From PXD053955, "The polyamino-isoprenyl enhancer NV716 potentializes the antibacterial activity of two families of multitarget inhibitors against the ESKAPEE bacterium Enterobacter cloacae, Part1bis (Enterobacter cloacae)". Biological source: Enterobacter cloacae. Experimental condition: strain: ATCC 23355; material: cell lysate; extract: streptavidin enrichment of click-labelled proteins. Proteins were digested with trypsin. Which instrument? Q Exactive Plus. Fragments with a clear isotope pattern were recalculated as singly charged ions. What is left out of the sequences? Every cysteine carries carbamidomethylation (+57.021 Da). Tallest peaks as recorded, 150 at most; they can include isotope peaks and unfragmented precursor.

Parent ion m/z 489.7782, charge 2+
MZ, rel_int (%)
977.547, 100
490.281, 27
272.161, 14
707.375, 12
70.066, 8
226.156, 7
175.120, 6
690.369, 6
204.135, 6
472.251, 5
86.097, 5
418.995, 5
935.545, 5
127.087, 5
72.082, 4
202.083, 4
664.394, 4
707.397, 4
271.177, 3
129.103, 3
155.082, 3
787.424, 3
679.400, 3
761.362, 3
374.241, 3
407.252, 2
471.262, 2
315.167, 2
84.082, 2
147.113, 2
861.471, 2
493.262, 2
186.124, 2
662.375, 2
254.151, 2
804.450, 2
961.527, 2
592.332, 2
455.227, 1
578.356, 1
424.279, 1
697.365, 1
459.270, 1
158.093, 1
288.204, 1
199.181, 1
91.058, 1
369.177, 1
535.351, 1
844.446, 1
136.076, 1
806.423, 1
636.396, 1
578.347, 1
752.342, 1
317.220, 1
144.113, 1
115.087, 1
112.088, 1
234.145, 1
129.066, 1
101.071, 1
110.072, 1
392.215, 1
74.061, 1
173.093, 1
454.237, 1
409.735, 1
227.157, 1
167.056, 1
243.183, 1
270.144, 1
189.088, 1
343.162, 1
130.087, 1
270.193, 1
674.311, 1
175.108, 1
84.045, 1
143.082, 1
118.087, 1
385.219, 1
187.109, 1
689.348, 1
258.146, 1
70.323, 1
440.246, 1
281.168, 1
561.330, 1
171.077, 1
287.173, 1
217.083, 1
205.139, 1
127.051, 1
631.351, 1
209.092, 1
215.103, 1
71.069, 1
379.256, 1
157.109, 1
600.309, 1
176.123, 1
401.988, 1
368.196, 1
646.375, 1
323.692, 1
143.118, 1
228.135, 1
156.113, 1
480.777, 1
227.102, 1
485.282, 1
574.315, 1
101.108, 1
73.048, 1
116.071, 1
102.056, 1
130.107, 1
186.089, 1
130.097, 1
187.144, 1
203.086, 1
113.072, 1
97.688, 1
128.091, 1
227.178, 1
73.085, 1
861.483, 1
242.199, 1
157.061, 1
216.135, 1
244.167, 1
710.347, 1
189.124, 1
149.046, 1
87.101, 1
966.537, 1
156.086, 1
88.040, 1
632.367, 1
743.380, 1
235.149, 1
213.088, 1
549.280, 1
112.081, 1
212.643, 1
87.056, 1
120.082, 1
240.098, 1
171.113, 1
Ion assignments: 118.087 [y1] | 175.108 [y2] | 272.161 [y3] | 270.193 [b2] | 407.252 [b3] | 578.356 [b4] | 707.397 [b5] | 804.450 [b6] | 861.471 [b7] | 254.151 [y3-H2O] | 561.330 [b4-NH3] | 281.168 [b4-NH3++] | 690.369 [b5-NH3] | 787.424 [b6-NH3] | 844.446 [b7-NH3] | 242.199 [a2] | 379.256 [a3] | 679.400 [a5] | 480.777 [precursor-H2O++] | 455.227 [internal K(carb)EPG] | 70.066 [immonium P] | 72.082 [immonium V] | 84.045 [immonium E-H2O] | 86.097 [immonium L/I] | 102.056 [immonium E] | 110.072 [immonium H] | 112.088 [immonium R-NH3] | 71.069 [immonium P isotope] | 73.085 [immonium V isotope] | 87.101 [immonium L/I isotope]
Match: RLHK(carb)EPGV - good
Formula: C42H71N15O12
Calculated mass: 977.5407 Da
Bond coverage: 6 of 7
Observed mass: 977.542 Da